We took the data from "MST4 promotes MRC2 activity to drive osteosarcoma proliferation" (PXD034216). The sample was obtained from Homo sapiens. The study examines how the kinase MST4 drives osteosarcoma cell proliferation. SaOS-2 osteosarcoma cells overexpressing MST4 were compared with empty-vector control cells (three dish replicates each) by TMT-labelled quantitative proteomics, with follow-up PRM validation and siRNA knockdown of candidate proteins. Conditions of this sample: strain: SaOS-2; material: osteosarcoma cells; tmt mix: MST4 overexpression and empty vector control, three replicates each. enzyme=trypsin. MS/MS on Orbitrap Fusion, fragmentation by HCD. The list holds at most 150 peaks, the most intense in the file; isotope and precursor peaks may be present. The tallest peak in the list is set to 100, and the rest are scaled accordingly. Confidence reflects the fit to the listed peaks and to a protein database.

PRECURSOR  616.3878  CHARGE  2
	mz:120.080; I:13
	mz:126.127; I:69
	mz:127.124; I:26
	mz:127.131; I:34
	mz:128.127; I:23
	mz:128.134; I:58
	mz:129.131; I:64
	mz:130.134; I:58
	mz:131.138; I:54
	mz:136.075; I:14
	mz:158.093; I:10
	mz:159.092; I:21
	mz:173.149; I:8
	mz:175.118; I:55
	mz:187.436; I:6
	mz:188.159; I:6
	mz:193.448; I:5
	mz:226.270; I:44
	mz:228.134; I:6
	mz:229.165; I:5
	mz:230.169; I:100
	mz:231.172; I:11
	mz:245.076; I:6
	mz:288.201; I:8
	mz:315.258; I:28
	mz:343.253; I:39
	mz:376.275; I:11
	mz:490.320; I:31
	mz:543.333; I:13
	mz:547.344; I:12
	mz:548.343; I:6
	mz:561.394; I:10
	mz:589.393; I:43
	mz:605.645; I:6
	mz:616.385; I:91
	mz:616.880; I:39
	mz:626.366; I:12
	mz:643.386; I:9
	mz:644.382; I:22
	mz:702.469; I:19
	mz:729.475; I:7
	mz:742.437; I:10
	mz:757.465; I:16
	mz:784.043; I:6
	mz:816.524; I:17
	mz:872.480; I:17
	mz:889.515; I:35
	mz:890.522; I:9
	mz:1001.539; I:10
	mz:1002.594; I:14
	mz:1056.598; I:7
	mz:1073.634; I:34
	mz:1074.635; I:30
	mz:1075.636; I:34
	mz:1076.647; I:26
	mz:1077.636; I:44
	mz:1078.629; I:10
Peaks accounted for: y1 (175.118); y2 (288.201); y5 (643.386); y7 (889.515); b1 (343.253); b2 (490.320); b3 (589.393); b4 (702.469); y1-NH3 (158.093); y5-NH3 (626.366); a1 (315.258); a3 (561.394); precursor^2 (616.385); int(LN) (228.134); Imm-F (120.080); cleaved tag (230.169); tag reporter (126.127); tag reporter (127.124); tag reporter (127.131); tag reporter (128.127); tag reporter (128.134); tag reporter (129.131); tag reporter (130.134); tag reporter (131.138); cleaved tag isotope (231.172); y7 isotope (890.522)
Peptide call: (tmt)-IFVLNQLR, 0.99
Formula: C55[13C]4H99N14[15N]O13
Monoisotopic mass: 1230.7651 Da
Precursor error: -3.3 ppm
From protein: eIF-2-alpha kinase GCN2 (EIF2AK4, Q9P2K8)
Position in protein: 948-955
Species: Homo sapiens
Measured neutral mass: 1230.761 Da
Order taken from the database: N5-Q6